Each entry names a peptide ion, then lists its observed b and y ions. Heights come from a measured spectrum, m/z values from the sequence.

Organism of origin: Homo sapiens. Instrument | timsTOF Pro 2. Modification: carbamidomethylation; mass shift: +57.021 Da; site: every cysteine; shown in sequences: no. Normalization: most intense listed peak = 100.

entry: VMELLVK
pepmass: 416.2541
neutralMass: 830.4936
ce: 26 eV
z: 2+
Mz: [231.116, 246.181, 359.265, 472.349, 473.243, 586.327, 601.392, 732.432]
relInt: [10, 23, 18, 13, 9, 8, 100, 100]
ion: ["b2", "y2", "y3", "y4", "b4", "b5", "y5", "y6"]

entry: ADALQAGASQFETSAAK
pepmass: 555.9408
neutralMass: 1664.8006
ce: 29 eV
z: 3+
Mz: [371.193, 477.267, 499.251, 520.256, 548.767, 570.288, 584.286, 606.309, 627.310, 698.347, 753.378, 785.379, 881.436, 913.437, 968.468]
relInt: [57, 57, 65, 57, 91, 62, 29, 56, 47, 54, 55, 100, 42, 53, 54]
ion: ["b4", "y5", "b5", "y10++", "y11++", "b6", "y12++", "y6", "b7", "b8", "y7", "b9", "y8", "b10", "y9"]

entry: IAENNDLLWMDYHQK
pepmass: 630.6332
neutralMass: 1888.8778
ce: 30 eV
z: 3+
Mz: [275.171, 412.230, 504.224, 542.257, 560.766, 575.294, 657.284, 674.821, 690.321, 731.843, 770.368, 788.864, 821.361, 853.386, 883.452, 888.904, 1007.440, 1120.524, 1233.609, 1348.635, 1576.721]
relInt: [15, 24, 35, 11, 30, 27, 49, 25, 63, 30, 37, 10, 75, 79, 31, 100, 97, 29, 16, 19, 13]
ion: ["y2", "y3", "y7++", "b5", "y8++", "y4", "b6", "y10++", "y5", "y11++", "b7", "y12++", "y6", "y13++", "b8", "y14++", "y7", "y8", "y9", "y10", "y12"]

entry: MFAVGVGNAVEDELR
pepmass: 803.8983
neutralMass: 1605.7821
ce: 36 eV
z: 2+
Mz: [279.116, 350.153, 417.246, 449.222, 506.243, 605.312, 661.315, 662.333, 760.384, 831.421, 847.413, 945.464, 1002.485, 1101.553, 1158.575]
relInt: [9, 57, 31, 22, 100, 32, 62, 34, 47, 17, 29, 52, 82, 25, 18]
ion: ["b2", "b3", "y3", "b4", "b5", "b6", "y5", "b7", "y6", "y7", "b9", "y8", "y9", "y10", "y11"]

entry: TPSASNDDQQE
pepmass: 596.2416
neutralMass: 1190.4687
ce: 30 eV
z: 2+
Mz: [276.119, 357.177, 558.252, 634.232, 673.279, 788.306, 916.364, 1044.423]
relInt: [22, 29, 45, 19, 100, 15, 43, 20]
ion: ["y2", "b4", "b6", "y5", "b7", "b8", "b9", "b10"]